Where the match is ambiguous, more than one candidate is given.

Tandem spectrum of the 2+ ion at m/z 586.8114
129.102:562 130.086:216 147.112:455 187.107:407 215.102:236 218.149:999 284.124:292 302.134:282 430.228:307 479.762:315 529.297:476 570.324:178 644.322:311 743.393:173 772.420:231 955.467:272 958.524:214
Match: DVSVKDVPDAK (confidence 0.99)
PTMs: none
Chemical formula: C50H85N13O19
Precursor mass error: -0.2 ppm
Bond coverage: 8 of 10
Precursor neutral mass: 1171.608 Da
Residues whose order the peaks leave open: D1-V2, P8-D9
Assigned peaks: 218.15 y2 | 129.10 y1-H2O | 529.30 b5 | 147.11 y1 | 187.11 a2 | 479.76 y9^2 | 644.32 b6 | 430.23 y4 | 284.12 b3-H2O | 302.13 b3 | 955.47 b9 | 215.10 b2 | 772.42 y7 | 130.09 y1-NH3 | 958.52 y9 | 743.39 b7

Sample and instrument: The sample: material: biological traces on historical clothing; extract: SDS-PAGE single band, trypsin digest. Enzyme used for proteolysis: trypsin. Tandem mass spectra were obtained on Orbitrap Astral.